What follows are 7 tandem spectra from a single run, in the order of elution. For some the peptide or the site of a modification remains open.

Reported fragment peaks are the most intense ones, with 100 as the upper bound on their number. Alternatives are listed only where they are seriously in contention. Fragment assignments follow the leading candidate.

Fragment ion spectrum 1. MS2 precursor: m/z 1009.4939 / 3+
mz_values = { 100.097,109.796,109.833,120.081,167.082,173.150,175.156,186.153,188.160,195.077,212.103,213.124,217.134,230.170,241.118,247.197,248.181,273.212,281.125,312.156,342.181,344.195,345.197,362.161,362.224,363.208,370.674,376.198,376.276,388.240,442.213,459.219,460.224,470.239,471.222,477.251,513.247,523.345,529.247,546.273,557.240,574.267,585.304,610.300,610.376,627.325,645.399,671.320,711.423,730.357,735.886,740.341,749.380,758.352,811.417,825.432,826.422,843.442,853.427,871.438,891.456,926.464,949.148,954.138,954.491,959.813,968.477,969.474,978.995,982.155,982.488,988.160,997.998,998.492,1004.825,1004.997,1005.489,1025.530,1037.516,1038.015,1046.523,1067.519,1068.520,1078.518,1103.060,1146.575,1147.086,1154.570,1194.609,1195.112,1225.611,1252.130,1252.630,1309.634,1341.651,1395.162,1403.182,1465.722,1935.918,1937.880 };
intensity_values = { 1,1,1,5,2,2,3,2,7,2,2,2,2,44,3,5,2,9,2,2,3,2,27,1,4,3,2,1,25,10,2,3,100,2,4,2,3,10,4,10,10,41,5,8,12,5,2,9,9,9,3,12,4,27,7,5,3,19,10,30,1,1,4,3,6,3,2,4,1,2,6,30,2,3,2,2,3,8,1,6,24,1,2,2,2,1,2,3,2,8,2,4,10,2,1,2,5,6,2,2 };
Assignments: 376.28 is y1 +K[TMT6plex]; 523.35 is y2 +F; 610.38 is y3 +S; 711.42 is y4 +T; 345.20 is b1 +[TMT6plex]-D; 460.22 is b2 +D; 574.27 is b3 +N; 671.32 is b4 +P; 758.35 is b5 +S; 871.44 is b6 +L; 1341.65 is b10; 749.38 is b11++ +R; 969.47 is b15++; 1005.00 is b16++ +A; 1078.52 is b17++ +M[Oxidation]; 954.49 is y6-CH4SO; 1025.53 is y7-CH4SO; 1465.72 is y11-CH4SO; 442.21 is b2-H2O; 557.24 is b3-NH3; 740.34 is b5-H2O; 853.43 is b6-H2O; 1194.61 is b9-H2O; 546.27 is a3; 730.36 is a5; 843.44 is a6; 988.16 is p-CH4SO+++; 212.10 is int NP; 342.18 is int PPF; 471.22 is int PPFE; 627.33 is int PPFER; 120.08 is immonium F; 230.17 is whole tag
Peptide call: [TMT6plex]-DDNPSLPPFERPEAE[Methyl]AM[Oxidation]C[Carbamidomethyl]TSFK[TMT6plex] (45%) / [TMT6plex]-DDNPSLPPFERPE[Methyl]AEAM[Oxidation]C[Carbamidomethyl]TSFK[TMT6plex] (40%)
Localization is not certain.
Source protein: Albumin (Alb, P07724); Protein positions: 131-152; Precursor neutral mass: 3025.460 Da

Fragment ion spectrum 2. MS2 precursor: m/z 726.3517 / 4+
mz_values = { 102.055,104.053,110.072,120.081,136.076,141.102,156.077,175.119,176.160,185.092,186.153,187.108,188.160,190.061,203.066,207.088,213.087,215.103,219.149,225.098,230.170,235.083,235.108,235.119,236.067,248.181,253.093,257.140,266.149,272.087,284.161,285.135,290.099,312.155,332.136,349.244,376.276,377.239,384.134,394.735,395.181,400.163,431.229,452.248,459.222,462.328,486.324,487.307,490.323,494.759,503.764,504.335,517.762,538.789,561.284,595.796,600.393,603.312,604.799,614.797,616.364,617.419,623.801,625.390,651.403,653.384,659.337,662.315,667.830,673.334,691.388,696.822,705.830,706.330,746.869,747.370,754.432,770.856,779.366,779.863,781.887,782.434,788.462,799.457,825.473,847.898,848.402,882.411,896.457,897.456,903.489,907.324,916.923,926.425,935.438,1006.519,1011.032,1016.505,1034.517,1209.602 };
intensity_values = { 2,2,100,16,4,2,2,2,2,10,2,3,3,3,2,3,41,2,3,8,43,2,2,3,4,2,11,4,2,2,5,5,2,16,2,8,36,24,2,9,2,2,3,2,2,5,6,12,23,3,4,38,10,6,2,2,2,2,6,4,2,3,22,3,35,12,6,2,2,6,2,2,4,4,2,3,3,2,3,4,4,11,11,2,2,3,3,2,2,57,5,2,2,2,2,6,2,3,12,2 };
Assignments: 376.28 is y1 +K[TMT6plex]; 504.34 is y2 +Q; 651.40 is y3 +F; 788.46 is y4 +H; 394.74 is y4++; 903.49 is y5 +D; 452.25 is y5++; 561.28 is y7++ +SM; 604.80 is y8++ +S; 662.32 is y9++ +D; 705.83 is y10++ +S; 779.37 is y11++ +F; 377.24 is b1 +[TMT6plex]-F; 490.32 is b2 +I; 653.38 is b3 +Y; 782.43 is b4 +E; 897.46 is b5 +N[Deamidated]; 1034.52 is b6 +H; 517.76 is b6++; 623.80 is b8++ +PD; 673.33 is b9++ +V; 746.87 is b10++ +F; 847.90 is b12++ +SD; 486.32 is y2-H2O; 487.31 is y2-NH3; 595.80 is y8-H2O++; 696.82 is y10-H2O++; 770.86 is y11-NH3++; 1016.51 is b6-H2O; 614.80 is b8-H2O++; 882.41 is b13-H2O++; 926.43 is b14-NH3++; 349.24 is a1; 462.33 is a2; 625.39 is a3; 754.43 is a4; 1006.52 is a6; 185.09 is int PD-CO; 187.11 is int DV-CO; 203.07 is int SD; 213.09 is int PD; 215.10 is int DV; 225.10 is int N[Deamidated]H-CO; 235.11 is int FS; 235.12 is int HP; 253.09 is int N[Deamidated]H; 257.14 is int HF-CO; 272.09 is int SDS-H2O; 285.14 is int HF; 290.10 is int SDS; 312.16 is int PDV; 384.13 is int MDH; 400.16 is int DHF; 459.22 is int PDVF; 102.06 is immonium E; 104.05 is immonium M; 110.07 is immonium H; 120.08 is immonium F; 136.08 is immonium Y; 230.17 is whole tag; 706.33 is y10++ isotope; 747.37 is b10++ isotope; 779.86 is y11++ isotope; 848.40 is b12++ isotope
Peptide call: [TMT6plex]-FIYEN[Deamidated]HPDVFSDSSMDHFQK[TMT6plex] (95%)
Theoretical neutral mass: 2901.3685 Da; Intensity explained: 88%; Source protein: Myozenin-1 (Myoz1, Q9JK37); Protein positions: 70-89; Precursor neutral mass: 2901.378 Da; Residues the ladder does not order: P7-D8, S14-M15

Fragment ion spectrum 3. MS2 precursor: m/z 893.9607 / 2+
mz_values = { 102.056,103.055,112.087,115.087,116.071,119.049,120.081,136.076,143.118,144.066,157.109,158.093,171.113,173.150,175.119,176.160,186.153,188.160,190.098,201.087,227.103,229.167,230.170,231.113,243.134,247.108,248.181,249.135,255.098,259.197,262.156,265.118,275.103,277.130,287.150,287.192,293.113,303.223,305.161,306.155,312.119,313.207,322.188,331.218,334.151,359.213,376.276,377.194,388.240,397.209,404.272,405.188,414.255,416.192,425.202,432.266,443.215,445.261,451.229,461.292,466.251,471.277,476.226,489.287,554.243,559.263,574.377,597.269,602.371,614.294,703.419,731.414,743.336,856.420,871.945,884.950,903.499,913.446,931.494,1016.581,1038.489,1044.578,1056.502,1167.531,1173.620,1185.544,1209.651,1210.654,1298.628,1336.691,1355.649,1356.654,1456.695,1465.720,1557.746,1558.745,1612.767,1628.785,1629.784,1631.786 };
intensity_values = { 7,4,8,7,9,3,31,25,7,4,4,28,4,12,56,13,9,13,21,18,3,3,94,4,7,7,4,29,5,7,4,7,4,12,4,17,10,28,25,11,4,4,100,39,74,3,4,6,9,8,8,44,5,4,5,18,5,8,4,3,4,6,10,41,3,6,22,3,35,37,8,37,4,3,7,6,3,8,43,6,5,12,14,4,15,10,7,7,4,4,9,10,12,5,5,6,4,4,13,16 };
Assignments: 175.12 is y1 +R; 322.19 is y2 +F; 451.23 is y3 +E; 614.29 is y4 +Y; 743.34 is y5 +E; 856.42 is y6 +I; 913.45 is y7 +G; 1056.50 is y8 +E[Methyl]; 1185.54 is y9 +E; 1298.63 is y10 +L; 1355.65 is y11 +G; 1456.70 is y12 +T; 331.22 is b1 +[TMT6plex]-T; 432.27 is b2 +T; 489.29 is b3 +G; 602.37 is b4 +L; 731.41 is b5 +E; 931.49 is b7 +E[Methyl]G; 1044.58 is b8 +I; 1173.62 is b9 +E; 1336.69 is b10 +Y; 1465.72 is b11 +E; 157.11 is y1-H2O; 158.09 is y1-NH3; 305.16 is y2-NH3; 597.27 is y4-NH3; 1038.49 is y8-H2O; 1167.53 is y9-H2O; 414.26 is b2-H2O; 471.28 is b3-H2O; 303.22 is a1; 404.27 is a2; 461.29 is a3; 574.38 is a4; 703.42 is a5; 903.50 is a7; 1016.58 is a8; 884.95 is p-H2O++; 143.12 is int GL-CO; 171.11 is int GL; 201.09 is int E[Methyl]G; 243.13 is int LE; 265.12 is int EY-CO; 275.10 is int EY-H2O; 293.11 is int EY; 443.22 is int GLEE[Methyl]; 102.06 is immonium E; 112.09 is immonium R-NH3; 120.08 is immonium F; 136.08 is immonium Y; 230.17 is whole tag; 1356.65 is y11 isotope
Peptide call: [TMT6plex]-TTGLEE[Methyl]GIEYEFR (90%)
Theoretical neutral mass: 1785.8988 Da; Intensity explained: 66%; Source protein: Titin (Ttn, A2ASS6); Protein positions: 24191-24203; Precursor neutral mass: 1785.907 Da; Residues the ladder does not order: none

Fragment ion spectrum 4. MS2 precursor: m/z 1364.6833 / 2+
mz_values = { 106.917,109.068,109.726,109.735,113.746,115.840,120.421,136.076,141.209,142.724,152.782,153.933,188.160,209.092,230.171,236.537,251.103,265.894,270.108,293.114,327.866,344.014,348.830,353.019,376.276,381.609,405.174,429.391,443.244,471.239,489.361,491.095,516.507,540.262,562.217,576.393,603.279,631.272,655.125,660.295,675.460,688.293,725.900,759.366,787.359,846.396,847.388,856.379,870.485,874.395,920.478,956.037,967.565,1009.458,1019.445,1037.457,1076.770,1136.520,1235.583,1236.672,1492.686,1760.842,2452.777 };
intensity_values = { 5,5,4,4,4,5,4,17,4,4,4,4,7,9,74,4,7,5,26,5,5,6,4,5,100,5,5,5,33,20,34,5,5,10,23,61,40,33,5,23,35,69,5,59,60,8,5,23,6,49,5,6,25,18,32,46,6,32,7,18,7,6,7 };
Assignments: 376.28 is y1 +K[TMT6plex]; 489.36 is y2 +I; 576.39 is y3 +S; 675.46 is y4 +V; 967.57 is y6 +YE; 1236.67 is y9 +PGD; 471.24 is b3 +[TMT6plex]-D[Dehydrated]GS; 631.27 is b4 +C[Carbamidomethyl]; 688.29 is b5 +G; 787.36 is b6 +V; 874.40 is b7 +S; 1037.46 is b8 +Y; 1136.52 is b9 +V; 1235.58 is b10 +V; 1492.69 is b12 +QE; 856.38 is b7-H2O; 1019.45 is b8-H2O; 443.24 is a3; 603.28 is a4; 660.30 is a5; 759.37 is a6; 846.40 is a7; 1009.46 is a8; 251.10 is int SY; 270.11 is int PGD; 293.11 is int YE; 562.22 is int PGDYE; 136.08 is immonium Y; 230.17 is whole tag
Peptide call: [TMT6plex]-D[Dehydrated]GSC[Carbamidomethyl]GVSYVVQEPGDYEVSIK[TMT6plex] (70%) / [TMT6plex]-DGS[Dehydrated]C[Carbamidomethyl]GVSYVVQEPGDYEVSIK[TMT6plex] (20%)
Localization is not certain.
Source protein: Filamin-C (Flnc, Q8VHX6); Protein positions: 2367-2387; Precursor neutral mass: 2727.352 Da

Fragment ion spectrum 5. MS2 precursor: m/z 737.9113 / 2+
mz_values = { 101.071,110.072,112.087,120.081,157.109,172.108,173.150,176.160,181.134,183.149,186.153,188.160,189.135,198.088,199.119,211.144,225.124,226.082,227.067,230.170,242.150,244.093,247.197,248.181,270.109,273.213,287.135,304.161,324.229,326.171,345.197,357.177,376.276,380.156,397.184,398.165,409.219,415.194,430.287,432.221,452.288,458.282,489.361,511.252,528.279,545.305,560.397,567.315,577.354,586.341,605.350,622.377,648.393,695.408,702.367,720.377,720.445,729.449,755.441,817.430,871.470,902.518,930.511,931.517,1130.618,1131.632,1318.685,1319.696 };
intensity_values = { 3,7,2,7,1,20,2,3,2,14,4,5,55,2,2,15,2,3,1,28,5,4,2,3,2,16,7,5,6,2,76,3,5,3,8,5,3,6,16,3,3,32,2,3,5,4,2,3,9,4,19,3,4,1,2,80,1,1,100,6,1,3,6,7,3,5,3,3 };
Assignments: 189.14 is y1 +R[Methyl]; 304.16 is y2 +D; 432.22 is y3 +Q; 545.31 is y4 +I; 755.44 is y6 +PI; 1130.62 is y9 +LFD; 345.20 is b1 +[TMT6plex]-D; 458.28 is b2 +L; 605.35 is b3 +F; 720.38 is b4 +D; 817.43 is b5 +P; 930.51 is b6 +I; 172.11 is y1-NH3; 287.14 is y2-NH3; 415.19 is y3-NH3; 528.28 is y4-NH3; 702.37 is b4-H2O; 430.29 is a2; 577.35 is a3; 902.52 is a6; 183.15 is int PI-CO; 211.14 is int PI; 242.15 is int IQ; 244.09 is int QD; 324.23 is int PII; 326.17 is int DPI; 357.18 is int IQD; 452.29 is int PIIQ; 567.32 is int PIIQD; 101.07 is immonium Q; 120.08 is immonium F; 230.17 is whole tag; 931.52 is b6 isotope
Peptide call: [TMT6plex]-DLFDPIIQDR[Methyl] (85%)
Theoretical neutral mass: 1473.8030 Da; Intensity explained: 83%; Source protein: Creatine kinase M-type (Ckm, P07310); Protein positions: 87-96; Precursor neutral mass: 1473.808 Da; Residues the ladder does not order: none

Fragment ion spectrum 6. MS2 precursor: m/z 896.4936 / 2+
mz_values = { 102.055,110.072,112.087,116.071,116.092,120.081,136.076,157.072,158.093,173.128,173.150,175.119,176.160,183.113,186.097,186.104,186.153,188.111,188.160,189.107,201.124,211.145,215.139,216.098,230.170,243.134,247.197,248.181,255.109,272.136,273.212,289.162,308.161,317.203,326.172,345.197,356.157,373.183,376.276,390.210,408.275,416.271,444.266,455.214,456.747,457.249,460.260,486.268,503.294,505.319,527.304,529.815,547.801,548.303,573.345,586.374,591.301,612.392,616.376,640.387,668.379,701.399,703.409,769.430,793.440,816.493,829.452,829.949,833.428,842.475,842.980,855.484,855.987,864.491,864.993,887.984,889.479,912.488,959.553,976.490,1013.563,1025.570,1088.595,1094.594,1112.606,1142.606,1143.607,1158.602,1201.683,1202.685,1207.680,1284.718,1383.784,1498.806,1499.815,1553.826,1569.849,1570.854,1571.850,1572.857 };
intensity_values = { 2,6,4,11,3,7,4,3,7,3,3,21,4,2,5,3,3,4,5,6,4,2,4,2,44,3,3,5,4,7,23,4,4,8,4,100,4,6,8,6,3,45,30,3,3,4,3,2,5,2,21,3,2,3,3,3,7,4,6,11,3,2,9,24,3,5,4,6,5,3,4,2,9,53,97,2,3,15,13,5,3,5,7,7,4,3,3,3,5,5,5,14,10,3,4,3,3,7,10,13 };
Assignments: 175.12 is y1 +R; 289.16 is y2 +N; 390.21 is y3 +T; 503.29 is y4 +L; 616.38 is y5 +L; 703.41 is y6 +S; 816.49 is y7 +L; 959.55 is y8 +E[Methyl]; 1088.60 is y9 +E; 1201.68 is y10 +L; 345.20 is b1 +[TMT6plex]-D; 444.27 is b2 +V; 591.30 is b3 +M[Oxidation]; 833.43 is b5 +LE; 976.49 is b6 +E[Methyl]; 158.09 is y1-NH3; 272.14 is y2-NH3; 373.18 is y3-NH3; 486.27 is y4-NH3; 1284.72 is y11-CH4SO; 1383.78 is y12-CH4SO; 527.30 is b3-CH4SO; 640.39 is b4-CH4SO; 769.43 is b5-CH4SO; 912.49 is b6-CH4SO; 1025.57 is b7-CH4SO; 1112.61 is b8-CH4SO; 1158.60 is b8-H2O; 317.20 is a1; 416.27 is a2; 864.49 is p-CH4SO++; 887.98 is p-NH3++; 102.06 is immonium E; 112.09 is immonium R-NH3; 230.17 is whole tag; 864.99 is p-CH4SO++ isotope; 1202.69 is y10 isotope
Peptide call: [TMT6plex]-DVM[Oxidation]LEE[Methyl]LSLLTNR (90%)
Theoretical neutral mass: 1790.9651 Da; Intensity explained: 69%; Source protein: Myozenin-1 (Myoz1, Q9JK37); Protein positions: 43-55; Precursor neutral mass: 1790.973 Da; Residues the ladder does not order: none

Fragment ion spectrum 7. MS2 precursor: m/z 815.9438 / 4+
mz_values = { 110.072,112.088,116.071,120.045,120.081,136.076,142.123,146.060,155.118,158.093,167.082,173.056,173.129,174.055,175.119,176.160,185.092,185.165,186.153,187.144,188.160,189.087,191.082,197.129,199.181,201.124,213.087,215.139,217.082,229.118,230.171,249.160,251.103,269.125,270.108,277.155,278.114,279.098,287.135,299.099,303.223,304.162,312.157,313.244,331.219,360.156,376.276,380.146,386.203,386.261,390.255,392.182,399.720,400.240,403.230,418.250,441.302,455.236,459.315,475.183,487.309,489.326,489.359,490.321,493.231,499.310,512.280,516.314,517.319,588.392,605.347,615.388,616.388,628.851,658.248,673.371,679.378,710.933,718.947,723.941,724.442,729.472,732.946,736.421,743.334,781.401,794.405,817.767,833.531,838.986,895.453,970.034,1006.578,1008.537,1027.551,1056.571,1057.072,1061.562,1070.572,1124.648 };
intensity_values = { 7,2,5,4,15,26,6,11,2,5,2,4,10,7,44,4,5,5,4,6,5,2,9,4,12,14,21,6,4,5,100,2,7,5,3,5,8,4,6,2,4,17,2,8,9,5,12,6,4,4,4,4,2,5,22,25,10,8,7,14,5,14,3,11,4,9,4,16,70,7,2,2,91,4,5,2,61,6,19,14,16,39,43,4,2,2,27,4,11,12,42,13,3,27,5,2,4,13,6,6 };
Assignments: 175.12 is y1 +R; 304.16 is y2 +E; 403.23 is y3 +V; 516.31 is y4 +L; 679.38 is y5 +Y; 794.41 is y6 +D; 895.45 is y7 +T; 1008.54 is y8 +I; 331.22 is b1 +[TMT6plex]-T; 418.25 is b2 +S; 517.32 is b3 +V; 616.39 is b4 +V; 729.47 is b5 +L; 1006.58 is b7 +SW[Trp->Kynurenin]; 732.95 is b9++ +TK[TMT6plex]; 838.99 is b11++ +PD; 970.03 is b13++ +FD; 1070.57 is b16++ +GGS; 158.09 is y1-NH3; 287.14 is y2-NH3; 386.20 is y3-NH3; 400.24 is b2-H2O; 499.31 is b3-H2O; 723.94 is b9-H2O++; 1061.56 is b16-H2O++; 303.22 is a1; 390.26 is a2; 489.33 is a3; 588.39 is a4; 173.06 is int DG; 173.13 is int LS-CO; 185.09 is int PD-CO; 187.14 is int IT-CO; 189.09 is int TD-CO; 197.13 is int IT-H2O; 201.12 is int LS; 213.09 is int PD; 215.14 is int IT; 217.08 is int TD; 229.12 is int VE; 249.16 is int YL-CO; 251.10 is int DY-CO; 277.16 is int YL; 278.11 is int SW[Trp->Kynurenin]; 279.10 is int DY; 360.16 is int PDF; 380.15 is int TDY; 392.18 is int DYL; 441.30 is int TK[TMT6plex]-H2O; 459.32 is int TK[TMT6plex]; 475.18 is int PDFD; 493.23 is int ITDY; 736.42 is int SW[Trp->Kynurenin]TK[TMT6plex]; 112.09 is immonium R-NH3; 120.08 is immonium F; 136.08 is immonium Y; 230.17 is whole tag; 724.44 is b9-H2O++ isotope
Peptide call: [TMT6plex]-TSVVLSW[Trp->Kynurenin]TK[TMT6plex]PDFDGGSIITDYLVER (85%)
Theoretical neutral mass: 3259.7382 Da; Intensity explained: 81%; Source protein: Titin (Ttn, A2ASS6); Protein positions: 29266-29290; Precursor neutral mass: 3259.746 Da; Residues the ladder does not order: S6-W7, T8-K9, P10-D11, F12-D13, G14-S16

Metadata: Species of origin: Mus musculus. Sample details: strain: C57BL/6 background; material: tibialis anterior muscle; health: mixed: healthy and Duchenne muscular dystrophy models; time: 80 weeks of age; multiplexed genotypes: wild type, mdx, mdx52 (3 mice each); fraction: IEF fraction 33. Proteolysis: trypsin. Measured on Q Exactive (HCD).